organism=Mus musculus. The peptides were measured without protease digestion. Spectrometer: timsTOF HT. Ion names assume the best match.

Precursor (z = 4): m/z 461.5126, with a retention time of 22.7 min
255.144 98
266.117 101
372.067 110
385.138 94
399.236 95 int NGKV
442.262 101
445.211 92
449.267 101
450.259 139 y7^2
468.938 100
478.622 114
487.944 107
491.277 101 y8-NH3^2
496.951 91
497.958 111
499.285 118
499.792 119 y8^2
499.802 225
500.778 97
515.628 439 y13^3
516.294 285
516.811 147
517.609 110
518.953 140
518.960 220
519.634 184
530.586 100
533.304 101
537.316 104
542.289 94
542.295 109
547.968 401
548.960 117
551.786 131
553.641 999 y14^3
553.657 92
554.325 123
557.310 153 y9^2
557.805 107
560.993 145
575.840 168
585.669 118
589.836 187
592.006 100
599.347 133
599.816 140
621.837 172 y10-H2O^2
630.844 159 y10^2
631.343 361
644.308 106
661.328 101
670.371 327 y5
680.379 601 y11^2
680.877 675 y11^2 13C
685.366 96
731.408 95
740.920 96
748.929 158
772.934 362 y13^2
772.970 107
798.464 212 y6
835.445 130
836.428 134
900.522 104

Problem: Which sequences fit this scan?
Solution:
- AINGKVFDVTKGRKFY, probability 99%